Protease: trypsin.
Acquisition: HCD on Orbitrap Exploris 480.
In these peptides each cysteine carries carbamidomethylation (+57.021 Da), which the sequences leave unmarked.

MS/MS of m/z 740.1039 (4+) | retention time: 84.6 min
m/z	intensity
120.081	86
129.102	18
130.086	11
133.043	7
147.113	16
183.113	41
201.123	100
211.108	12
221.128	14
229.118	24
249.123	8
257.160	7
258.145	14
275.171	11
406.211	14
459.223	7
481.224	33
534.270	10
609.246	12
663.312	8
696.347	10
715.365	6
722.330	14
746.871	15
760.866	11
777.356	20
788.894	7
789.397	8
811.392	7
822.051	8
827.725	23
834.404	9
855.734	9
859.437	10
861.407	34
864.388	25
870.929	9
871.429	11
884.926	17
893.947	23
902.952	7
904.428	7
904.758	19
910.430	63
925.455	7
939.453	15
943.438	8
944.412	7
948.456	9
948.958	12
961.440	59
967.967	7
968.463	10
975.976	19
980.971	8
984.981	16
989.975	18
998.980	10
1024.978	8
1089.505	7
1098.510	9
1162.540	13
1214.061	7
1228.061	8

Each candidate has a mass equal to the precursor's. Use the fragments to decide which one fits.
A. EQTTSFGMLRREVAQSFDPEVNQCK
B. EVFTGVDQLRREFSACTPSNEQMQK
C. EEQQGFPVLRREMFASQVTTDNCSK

B - EVFTGVDQLRREFSACTPSNEQMQK.

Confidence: 0.99
Peak identities: F immonium at 120.08; y1-H2O at 129.10; y1-NH3 at 130.09; C(cam) immonium at 133.04; y1 at 147.11; a2 at 201.12; b2-H2O at 211.11; int(FT-CO) at 221.13; b2 at 229.12; int(FT) at 249.12; y2-H2O at 257.16; y2-NH3 at 258.15; y2 at 275.17; y3 at 406.21; b4-H2O at 459.22; y8++ at 481.22; y4 at 534.27; y5 at 663.31; y6 at 777.36; y21+++ at 827.73; b15-H2O++ at 859.44; y22+++ at 861.41; y7 at 864.39; y23+++ at 910.43; b16-H2O++ at 939.45; y8-NH3 at 944.41; b16++ at 948.46; b16++ M+1 at 948.96; y8 at 961.44; b17-H2O++ at 989.98; b17++ at 998.98